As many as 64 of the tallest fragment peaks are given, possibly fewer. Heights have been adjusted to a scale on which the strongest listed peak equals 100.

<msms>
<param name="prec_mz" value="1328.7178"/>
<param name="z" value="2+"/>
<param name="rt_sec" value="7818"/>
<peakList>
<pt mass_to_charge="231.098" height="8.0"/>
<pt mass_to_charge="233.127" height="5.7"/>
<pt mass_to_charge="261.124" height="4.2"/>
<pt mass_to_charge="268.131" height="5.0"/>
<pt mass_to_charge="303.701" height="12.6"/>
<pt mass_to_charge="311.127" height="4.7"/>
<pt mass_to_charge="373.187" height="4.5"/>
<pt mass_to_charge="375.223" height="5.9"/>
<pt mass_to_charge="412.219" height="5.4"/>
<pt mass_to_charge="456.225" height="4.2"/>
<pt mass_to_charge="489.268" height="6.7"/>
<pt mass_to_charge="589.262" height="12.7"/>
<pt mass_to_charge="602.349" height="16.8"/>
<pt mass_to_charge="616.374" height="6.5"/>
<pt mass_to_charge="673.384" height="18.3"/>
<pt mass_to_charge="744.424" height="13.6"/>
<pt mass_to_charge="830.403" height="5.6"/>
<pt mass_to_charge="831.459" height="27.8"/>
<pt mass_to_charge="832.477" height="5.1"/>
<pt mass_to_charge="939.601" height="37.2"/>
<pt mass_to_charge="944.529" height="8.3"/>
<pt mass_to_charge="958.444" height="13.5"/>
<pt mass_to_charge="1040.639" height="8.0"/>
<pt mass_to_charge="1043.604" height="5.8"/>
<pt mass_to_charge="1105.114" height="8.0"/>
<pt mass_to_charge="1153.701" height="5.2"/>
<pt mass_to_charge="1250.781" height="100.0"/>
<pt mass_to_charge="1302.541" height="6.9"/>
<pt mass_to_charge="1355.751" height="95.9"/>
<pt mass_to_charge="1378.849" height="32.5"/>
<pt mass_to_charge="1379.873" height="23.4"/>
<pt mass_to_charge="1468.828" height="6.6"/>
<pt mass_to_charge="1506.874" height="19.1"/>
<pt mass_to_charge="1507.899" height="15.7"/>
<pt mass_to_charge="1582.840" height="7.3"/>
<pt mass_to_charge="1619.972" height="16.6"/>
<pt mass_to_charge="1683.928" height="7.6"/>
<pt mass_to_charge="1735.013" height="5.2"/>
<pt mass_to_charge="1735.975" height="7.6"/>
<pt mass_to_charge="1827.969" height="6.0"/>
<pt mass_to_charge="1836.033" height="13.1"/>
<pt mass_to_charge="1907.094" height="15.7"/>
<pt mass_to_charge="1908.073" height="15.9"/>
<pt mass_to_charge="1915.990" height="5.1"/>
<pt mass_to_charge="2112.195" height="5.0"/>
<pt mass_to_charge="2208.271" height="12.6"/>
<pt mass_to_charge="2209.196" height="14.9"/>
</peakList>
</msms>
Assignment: TSPYPGFATDLQQPITPLLLTAVGR [0.90]
PTMs: none; Chemical formula: C122H194N30O36; Theoretical neutral mass: 2655.4272 Da; Error: -2.3 ppm; Cleavages seen: 11 of 24; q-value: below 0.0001; Observed mass: 2655.421 Da; Residues whose order the peaks leave open: T1-Y4, P5-F7, P14-I15, P17-L19, L20-R25
Fragment assignments: 1250.781: y12; 939.601: y9; 1378.849: y13; 1506.874: y14; 1619.972: y15; 1907.094: y18; 1836.033: y17; 589.262: int. PGFATD; 2208.271: y21; 1040.639: y10; 616.374: y6; 1735.013: y16; 268.131: b3-H2O; 373.187: int. PGFA
Likely interfering peptide: TEYSFDSGSTNLPSQVLSAALNLDK (2+, m/z 1329.15): 231.098: b2; 375.223: y3; 489.268: y4; 602.349: y5; 673.384: y6; 744.424: y7; 831.459: y8; 1043.604: y10; 1302.541: b12; 1355.751: y13; 1468.828: y14; 1683.928: y16; 1827.969: y18

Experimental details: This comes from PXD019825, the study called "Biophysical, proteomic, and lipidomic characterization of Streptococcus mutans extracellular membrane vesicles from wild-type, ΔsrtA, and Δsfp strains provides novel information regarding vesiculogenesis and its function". Sample: Streptococcus mutans serotype C. Conditions of this sample: material: cytoplasmic membrane; medium: Terleckyj defined medium; genotype: sfp deletion. Proteolysis was carried out with trypsin. Instrument of acquisition: Q Exactive HF.